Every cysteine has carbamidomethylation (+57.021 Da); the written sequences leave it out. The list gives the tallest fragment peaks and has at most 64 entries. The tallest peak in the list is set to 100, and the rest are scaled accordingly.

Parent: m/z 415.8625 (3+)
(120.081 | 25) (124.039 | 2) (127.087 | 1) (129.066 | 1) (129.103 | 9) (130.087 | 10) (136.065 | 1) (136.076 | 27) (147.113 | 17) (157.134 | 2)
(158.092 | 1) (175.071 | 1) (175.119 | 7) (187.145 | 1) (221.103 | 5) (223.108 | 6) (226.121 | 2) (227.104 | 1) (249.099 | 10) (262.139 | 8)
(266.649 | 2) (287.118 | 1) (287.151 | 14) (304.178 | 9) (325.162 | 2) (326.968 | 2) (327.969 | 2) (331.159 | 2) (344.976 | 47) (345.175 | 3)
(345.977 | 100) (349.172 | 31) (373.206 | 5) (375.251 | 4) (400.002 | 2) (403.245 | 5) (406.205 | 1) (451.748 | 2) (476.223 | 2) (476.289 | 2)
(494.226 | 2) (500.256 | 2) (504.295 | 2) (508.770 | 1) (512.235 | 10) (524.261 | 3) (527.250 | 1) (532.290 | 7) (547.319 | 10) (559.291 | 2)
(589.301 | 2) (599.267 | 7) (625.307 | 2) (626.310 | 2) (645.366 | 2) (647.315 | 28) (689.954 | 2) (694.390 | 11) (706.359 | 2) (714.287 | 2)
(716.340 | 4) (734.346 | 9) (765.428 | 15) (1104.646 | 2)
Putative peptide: FRVEN(deam)SYSDK - 0.99
PTMs: deamidation on N5
Precursor mass error: -1.3 ppm
Matched intensity: 46%
Backbone bonds with an ion: 8 of 9
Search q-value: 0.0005
Neutral mass: 1244.566 Da
Order not shown by the fragments: F1-R2
Peak assignments: {"immonium F": 120.081, "y1-H2O": 129.103, "y1-NH3": 130.087, "immonium Y": 136.076, "y1": 147.113, "y2": 262.139, "b4++": 266.649, "b2-NH3": 287.151, "b2": 304.178, "y3-H2O": 331.159, "y3": 349.172, "a3": 375.251, "b3": 403.245, "y4-H2O": 494.226, "a4": 504.295, "y4": 512.235, "b4": 532.290, "y5": 599.267, "b5": 647.315, "b6-H2O": 716.340, "b6": 734.346}

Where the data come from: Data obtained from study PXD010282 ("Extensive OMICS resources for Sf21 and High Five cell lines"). Organisms in this study: Spodoptera frugiperda and Trichoplusia ni. Sample details: strain: High Five; material: cells; extract: tryptic peptides, high pH reversed-phase prefractionated; method: MaxQuant Andromeda peak list, HCD FTMS. Proteins were subjected to digestion with trypsin. Fragment m/z values are singly charged equivalents where a charge could be assigned, and as recorded otherwise.